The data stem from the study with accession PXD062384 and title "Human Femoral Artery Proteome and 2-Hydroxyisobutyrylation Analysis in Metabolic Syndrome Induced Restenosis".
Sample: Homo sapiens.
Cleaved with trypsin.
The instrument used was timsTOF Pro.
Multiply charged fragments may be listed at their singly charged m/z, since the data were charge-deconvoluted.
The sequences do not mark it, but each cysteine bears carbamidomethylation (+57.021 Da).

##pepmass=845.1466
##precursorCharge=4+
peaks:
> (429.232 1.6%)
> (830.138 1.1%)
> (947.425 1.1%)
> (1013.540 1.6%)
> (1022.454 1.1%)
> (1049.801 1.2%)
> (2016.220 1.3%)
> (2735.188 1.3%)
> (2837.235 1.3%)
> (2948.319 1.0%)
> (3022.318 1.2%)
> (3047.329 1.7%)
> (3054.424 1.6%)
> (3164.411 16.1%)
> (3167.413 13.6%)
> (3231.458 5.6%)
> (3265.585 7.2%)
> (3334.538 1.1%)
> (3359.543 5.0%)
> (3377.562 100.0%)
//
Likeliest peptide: LVTDLTKVHTECCHGDLLECADDRADLAK plus a sodium ion in place of a proton (+21.982 Da), site not determined
Conf.: 40%
Other candidates: none in contention
Observed mass: 3376.557 Da
Assigned peaks:
3377.562: precursor
3231.458: b28
3047.329: b26
429.232: b4
2735.188: y23